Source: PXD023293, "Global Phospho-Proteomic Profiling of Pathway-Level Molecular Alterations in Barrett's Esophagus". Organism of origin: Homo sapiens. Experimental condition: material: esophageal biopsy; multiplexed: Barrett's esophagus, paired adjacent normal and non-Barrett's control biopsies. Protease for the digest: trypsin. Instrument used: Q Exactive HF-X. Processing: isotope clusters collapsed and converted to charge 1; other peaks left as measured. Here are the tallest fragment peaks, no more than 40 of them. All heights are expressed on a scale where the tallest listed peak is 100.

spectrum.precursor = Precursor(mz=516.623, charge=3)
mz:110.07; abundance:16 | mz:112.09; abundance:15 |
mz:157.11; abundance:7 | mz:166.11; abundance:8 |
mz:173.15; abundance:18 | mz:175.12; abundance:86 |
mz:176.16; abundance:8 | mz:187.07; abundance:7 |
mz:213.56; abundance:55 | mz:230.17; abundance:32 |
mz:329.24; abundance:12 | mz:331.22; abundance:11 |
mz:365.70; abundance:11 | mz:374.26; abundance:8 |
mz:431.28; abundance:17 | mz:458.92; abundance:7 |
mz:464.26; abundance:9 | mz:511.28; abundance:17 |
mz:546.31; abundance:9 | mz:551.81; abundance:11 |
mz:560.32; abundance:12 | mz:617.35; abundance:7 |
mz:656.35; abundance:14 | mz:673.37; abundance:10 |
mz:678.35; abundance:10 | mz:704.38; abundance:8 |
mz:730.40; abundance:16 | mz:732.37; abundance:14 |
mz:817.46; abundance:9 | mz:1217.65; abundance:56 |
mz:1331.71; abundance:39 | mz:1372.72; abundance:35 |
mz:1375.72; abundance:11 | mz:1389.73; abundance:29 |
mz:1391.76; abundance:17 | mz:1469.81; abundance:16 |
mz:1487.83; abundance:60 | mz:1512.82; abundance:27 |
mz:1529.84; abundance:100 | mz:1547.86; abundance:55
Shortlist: {"(+229.16)-EK(+229.16)EQEDRR": "90%"}
PTMs: a TMT 6/10/11-plex tag on the N-terminus and a TMT 6/10/11-plex tag on K2; Elemental formula: C58[13C]8H112N18[15N]2O22; Calculated mass: 1546.8469 Da; Matched intensity: 31%; Bond coverage: 3 of 7; Source protein: Src substrate cortactin (CTTN, Q14247); Position in protein: 360-367; Protein's organism: Homo sapiens; Precursor neutral mass: 1546.847 Da; Order taken from the database: E1-E5
What each peak is: 175.12 is y1; 331.22 is y2; 166.11 is y2++; 551.81 is b5++; 1217.65 is b6; 157.11 is y1-H2O; 1547.86 is precursor; 112.09 is imm(R-NH3); 230.17 is intact tag